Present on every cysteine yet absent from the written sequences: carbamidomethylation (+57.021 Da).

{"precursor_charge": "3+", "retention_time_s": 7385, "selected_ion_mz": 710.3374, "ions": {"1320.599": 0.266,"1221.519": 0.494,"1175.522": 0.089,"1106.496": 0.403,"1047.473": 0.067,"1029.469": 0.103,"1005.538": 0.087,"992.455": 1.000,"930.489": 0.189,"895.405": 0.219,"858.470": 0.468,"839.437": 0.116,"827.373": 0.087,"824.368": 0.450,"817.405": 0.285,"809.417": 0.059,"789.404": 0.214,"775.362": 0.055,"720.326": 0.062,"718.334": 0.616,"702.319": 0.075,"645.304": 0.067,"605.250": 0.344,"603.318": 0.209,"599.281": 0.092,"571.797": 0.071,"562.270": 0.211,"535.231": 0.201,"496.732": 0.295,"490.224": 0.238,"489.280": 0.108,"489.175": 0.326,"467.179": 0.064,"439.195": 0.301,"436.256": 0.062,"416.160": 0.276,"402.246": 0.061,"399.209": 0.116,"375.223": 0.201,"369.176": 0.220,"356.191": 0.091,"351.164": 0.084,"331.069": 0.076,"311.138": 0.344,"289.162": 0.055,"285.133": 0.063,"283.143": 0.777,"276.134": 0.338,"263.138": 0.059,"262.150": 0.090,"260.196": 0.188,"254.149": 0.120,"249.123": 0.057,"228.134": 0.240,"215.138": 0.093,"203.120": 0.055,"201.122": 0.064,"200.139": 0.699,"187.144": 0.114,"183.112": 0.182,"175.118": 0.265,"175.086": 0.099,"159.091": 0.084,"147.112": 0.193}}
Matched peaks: 175.118 = y1 +R, 262.150 = y2 +S, 399.209 = y3 +H, 562.270 = y4 +Y, 824.368 = y6 +DF, 895.405 = y7 +A, 992.455 = y8 +P, 496.732 = y8²⁺, 1106.496 = y9 +N, 1221.519 = y10 +D, 1320.599 = y11 +V, 311.138 = b2 +YF, 439.195 = b3 +Q, 809.417 = b7, 283.143 = a2, 535.231 = FYHS internal
Call: YFQVGTIVDNPADFYHSR
Reliability: 0.90
Could also be: n/a
Elemental formula: C98H137N25O29 | Theoretical neutral mass: 2128.0014 Da | Bonds covered: 12 of 17 | From protein: Deoxynucleotidyltransferase terminal-interacting protein 2 (Dnttip2, Q8R2M2) | Position in protein: 689-706 | Measured neutral mass: 2127.990 Da | Residues whose order the peaks leave open: Y1-F2, V4-I7, D13-F14

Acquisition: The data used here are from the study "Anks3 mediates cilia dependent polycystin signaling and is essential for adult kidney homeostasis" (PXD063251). The sample was prepared from Mus musculus. Experimental condition: strain: Pkd1 flox/flox; Pax8rtTA; TetOCre; material: primary kidney cell culture; extract: anti-Anks3 immunoprecipitate, 75 kDa gel band. The digestion used trypsin. Mass spectrometer: Q Exactive Plus.